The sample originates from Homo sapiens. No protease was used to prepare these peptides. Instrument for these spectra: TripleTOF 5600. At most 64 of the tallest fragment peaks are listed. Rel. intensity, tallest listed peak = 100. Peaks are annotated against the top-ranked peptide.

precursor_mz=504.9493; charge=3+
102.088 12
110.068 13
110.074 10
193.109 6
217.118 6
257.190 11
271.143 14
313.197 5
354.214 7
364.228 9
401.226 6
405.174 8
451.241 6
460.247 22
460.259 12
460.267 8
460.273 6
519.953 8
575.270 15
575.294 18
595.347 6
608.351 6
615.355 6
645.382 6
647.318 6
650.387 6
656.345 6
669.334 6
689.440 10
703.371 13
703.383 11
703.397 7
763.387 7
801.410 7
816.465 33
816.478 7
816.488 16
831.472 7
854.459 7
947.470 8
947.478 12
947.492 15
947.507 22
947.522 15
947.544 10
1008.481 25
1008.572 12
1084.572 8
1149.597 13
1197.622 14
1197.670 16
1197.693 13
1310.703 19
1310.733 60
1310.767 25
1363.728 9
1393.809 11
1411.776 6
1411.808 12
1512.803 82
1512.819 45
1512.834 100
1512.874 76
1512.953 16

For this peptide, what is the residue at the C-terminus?
G = glycine.

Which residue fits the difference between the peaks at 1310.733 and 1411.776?
gap=101.043; residue=threonine (T); residue mass=101.048

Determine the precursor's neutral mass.
1511.826 Da, which is the difference m/z − 1.00728 multiplied by 3.

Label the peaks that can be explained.
y4 460.247, y5 +D 575.270, y6 +K 703.371, y7 +L 816.465, y8 +M 947.492, y9 +H 1084.572, y10 +L 1197.622, y11 +L 1310.733, y12 +T 1411.776, y12-H2O 1393.809, precursor 1512.819, int LLH 364.228, imm. H 110.074

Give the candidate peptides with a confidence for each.
* TTLLHMLKDDRLG	0.99

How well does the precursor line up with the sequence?
Error in ppm: +8.6 (calculated m/z 504.9449).